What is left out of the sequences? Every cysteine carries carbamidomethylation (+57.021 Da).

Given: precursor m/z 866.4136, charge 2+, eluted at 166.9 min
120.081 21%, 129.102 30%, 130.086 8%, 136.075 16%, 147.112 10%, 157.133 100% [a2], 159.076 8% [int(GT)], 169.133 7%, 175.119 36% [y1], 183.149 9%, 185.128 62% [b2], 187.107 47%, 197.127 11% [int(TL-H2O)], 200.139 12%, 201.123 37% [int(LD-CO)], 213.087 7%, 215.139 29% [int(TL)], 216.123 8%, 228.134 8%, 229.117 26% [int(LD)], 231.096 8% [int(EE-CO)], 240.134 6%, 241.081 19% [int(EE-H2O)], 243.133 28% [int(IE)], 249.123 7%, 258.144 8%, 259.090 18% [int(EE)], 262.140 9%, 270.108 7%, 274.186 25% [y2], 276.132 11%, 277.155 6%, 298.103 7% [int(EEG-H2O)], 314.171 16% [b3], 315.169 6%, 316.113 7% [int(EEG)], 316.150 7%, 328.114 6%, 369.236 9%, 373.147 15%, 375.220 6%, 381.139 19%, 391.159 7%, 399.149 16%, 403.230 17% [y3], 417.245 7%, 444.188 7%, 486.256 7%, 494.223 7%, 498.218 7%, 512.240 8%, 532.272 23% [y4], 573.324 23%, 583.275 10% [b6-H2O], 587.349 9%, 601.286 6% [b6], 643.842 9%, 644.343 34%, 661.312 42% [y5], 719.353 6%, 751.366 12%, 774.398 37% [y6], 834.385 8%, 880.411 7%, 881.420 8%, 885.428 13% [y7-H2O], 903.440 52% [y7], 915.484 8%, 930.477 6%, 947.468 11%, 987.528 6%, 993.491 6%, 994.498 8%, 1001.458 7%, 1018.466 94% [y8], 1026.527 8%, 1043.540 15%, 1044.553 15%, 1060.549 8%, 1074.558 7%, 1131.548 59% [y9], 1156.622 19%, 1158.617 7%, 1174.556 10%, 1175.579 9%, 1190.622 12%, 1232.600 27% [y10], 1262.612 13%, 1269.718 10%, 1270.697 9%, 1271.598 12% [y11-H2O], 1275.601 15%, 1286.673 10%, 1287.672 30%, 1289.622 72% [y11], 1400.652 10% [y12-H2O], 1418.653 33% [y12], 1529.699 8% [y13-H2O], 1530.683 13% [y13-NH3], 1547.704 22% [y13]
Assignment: AIEEGTLDEIEEEVR - 0.90
Modified residues: none
Precursor error: -4.8 ppm
Explained intensity: 57%
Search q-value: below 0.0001
Protein match: Brahma protein-like protein 1 (smarca4a, Q7ZSY3)
Location: 1370-1384
Protein's organism: Danio rerio
Measured neutral mass: 1730.813 Da
Residues the ladder does not order: A1-I2
Likely also present: EFNALLQQQEILER (2+), giving 391.159 = b3; 417.245 = y3; 915.484 = y7; 1043.540 = y8; 1269.718 = y10

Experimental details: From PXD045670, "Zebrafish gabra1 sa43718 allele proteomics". Biological source: Danio rerio. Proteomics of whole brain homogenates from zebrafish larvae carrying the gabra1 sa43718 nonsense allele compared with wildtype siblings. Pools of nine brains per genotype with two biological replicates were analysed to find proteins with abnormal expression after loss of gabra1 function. Recorded for this sample: material: whole brain homogenate. Protease used: trypsin. Instrument = Q Exactive.